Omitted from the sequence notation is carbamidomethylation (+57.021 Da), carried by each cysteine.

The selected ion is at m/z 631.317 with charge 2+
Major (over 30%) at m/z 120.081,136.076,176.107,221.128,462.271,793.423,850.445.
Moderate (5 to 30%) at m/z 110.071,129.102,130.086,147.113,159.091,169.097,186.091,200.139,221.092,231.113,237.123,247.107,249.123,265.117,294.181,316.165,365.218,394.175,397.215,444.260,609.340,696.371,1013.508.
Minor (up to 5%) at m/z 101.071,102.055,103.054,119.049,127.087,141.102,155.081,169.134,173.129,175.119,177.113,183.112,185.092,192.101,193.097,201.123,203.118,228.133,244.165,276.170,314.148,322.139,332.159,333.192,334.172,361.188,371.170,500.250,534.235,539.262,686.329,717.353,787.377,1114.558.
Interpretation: FTYGPSFPAFK (very strong)
Modified residues: none
Formula: C64H84N12O15
Matched intensity: 81%
Bonds covered: 10 of 10
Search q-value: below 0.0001
Source protein: Ral GTPase-activating protein subunit beta (RALGAPB, Q86X10)
Protein positions: 251-261
Taxon: Homo sapiens
Residues the ladder does not order: none
Fragment matches:
120.081 → F immonium
127.087 → int GP-CO
129.102 → y1-H2O
130.086 → y1-NH3
136.076 → Y immonium
141.102 → int PA-CO
147.113 → y1
155.081 → int GP
169.097 → int PA
185.092 → int PS
193.097 → int YG-CO
221.092 → int YG
221.128 → a2
231.113 → b2-H2O
237.123 → int TY-CO
247.107 → int TY-H2O
249.123 → b2
265.117 → int TY
276.170 → y2-H2O
294.181 → y2
314.148 → int PSF-H2O
316.165 → int FPA
322.139 → int TYG
332.159 → int PSF
365.218 → y3
394.175 → b3-H2O
397.215 → y7++
444.260 → y4-H2O
462.271 → y4
500.250 → int PSFPA
609.340 → y5
696.371 → y6
793.423 → y7
850.445 → y8
1013.508 → y9
1114.558 → y10

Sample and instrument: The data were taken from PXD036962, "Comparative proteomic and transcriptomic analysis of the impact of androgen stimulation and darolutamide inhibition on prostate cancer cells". The sample was prepared from Homo sapiens. Sample details: strain: VCaP; material: prostate cancer cell line. Digest: trypsin. Acquisition: HCD on Q Exactive Plus.